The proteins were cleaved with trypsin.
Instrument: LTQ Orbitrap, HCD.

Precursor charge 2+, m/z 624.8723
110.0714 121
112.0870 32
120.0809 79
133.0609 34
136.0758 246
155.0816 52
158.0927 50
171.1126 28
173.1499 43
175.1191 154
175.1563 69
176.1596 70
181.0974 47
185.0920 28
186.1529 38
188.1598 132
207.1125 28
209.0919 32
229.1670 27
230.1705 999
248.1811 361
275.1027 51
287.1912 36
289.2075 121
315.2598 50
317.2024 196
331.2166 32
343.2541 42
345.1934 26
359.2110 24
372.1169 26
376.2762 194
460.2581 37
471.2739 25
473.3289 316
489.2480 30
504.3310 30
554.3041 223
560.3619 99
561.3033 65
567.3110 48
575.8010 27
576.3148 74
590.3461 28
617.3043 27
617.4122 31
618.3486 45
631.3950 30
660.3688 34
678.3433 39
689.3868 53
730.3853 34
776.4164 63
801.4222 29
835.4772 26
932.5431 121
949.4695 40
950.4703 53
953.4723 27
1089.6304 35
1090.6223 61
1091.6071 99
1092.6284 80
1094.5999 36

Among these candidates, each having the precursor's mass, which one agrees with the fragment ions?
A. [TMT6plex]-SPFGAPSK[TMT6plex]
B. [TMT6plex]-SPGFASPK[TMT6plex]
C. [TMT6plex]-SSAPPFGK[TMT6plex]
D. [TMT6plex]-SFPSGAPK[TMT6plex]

Candidate B. Count the b and y ions that match: 8 for A, 10 for B, 3 for C and 5 for D.

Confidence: 0.99
Labelled peaks:
* 376.2762 = y1
* 473.3289 = y2
* 560.3619 = y3
* 631.3950 = y4
* 932.5431 = y7
* 317.2024 = b1
* 471.2739 = b3
* 618.3486 = b4
* 689.3868 = b5
* 776.4164 = b6
* 289.2075 = a1
* 120.0809 = Imm-F
* 230.1705 = cleaved tag